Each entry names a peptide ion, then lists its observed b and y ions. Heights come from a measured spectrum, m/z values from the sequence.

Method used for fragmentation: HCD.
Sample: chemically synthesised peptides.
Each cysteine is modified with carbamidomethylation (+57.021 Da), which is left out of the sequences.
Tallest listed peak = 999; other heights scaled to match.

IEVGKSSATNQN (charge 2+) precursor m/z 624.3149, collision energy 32
133.061 = 87 "y1"
243.134 = 999 "b2"
261.119 = 99 "y2"
342.202 = 62 "b3"
375.162 = 43 "y3"
527.319 = 35 "b5"
614.351 = 66 "b6"
772.420 = 59 "b8"
849.406 = 46 "y8"
873.468 = 216 "b9"
906.428 = 202 "y9"
987.511 = 172 "b10"
1005.496 = 309 "y10"

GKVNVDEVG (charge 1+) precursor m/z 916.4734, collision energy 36
175.108 = 57 "y2"
186.124 = 999 "b2"
285.192 = 422 "b3"
399.235 = 254 "b4"
498.303 = 207 "b5"
613.330 = 81 "b6"
742.373 = 91 "b7"

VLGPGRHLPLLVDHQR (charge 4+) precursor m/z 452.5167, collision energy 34
175.119 = 403 "y1"
213.160 = 222 "b2"
220.622 = 97 "y3^2"
270.181 = 34 "b3"
278.135 = 39 "y4^2"
303.178 = 139 "y2"
326.522 = 41 "y8^3"
327.670 = 118 "y5^2"
359.211 = 31 "b7^2"
384.212 = 156 "y6^2"
440.236 = 999 "y3"
440.754 = 65 "y7^2"
464.280 = 52 "b9^2"
489.280 = 357 "y8^2"
513.295 = 102 "y13^3"
520.822 = 57 "b10^2"
532.302 = 221 "y14^3"
555.263 = 579 "y4"
569.997 = 97 "y15^3"
614.352 = 38 "y10^2"
654.332 = 837 "y5"
717.415 = 88 "b7"
720.913 = 39 "y12^2"
767.416 = 676 "y6"
769.439 = 148 "y13^2"
797.950 = 118 "y14^2"
830.500 = 43 "b8"
880.500 = 186 "y7"
977.553 = 295 "y8"

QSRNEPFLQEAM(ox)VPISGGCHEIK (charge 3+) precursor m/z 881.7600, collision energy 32
147.113 = 47 "y1"
486.749 = 53 "b8^2"
549.274 = 224 "y10^2"
550.778 = 111 "b9^2"
615.284 = 304 "b5"
615.299 = 304 "b10^2"
650.818 = 211 "b11^2"
724.335 = 108 "b12^2"
800.372 = 102 "y7"
859.406 = 135 "b7"
887.404 = 274 "y8"
972.490 = 200 "b8"
1000.488 = 71 "y9"
1079.519 = 53 "y19^2"
1097.541 = 999 "y10"
1100.548 = 125 "b9"
1196.609 = 90 "y11"
1229.591 = 94 "b10"
1447.663 = 82 "b12"
1546.732 = 75 "b13"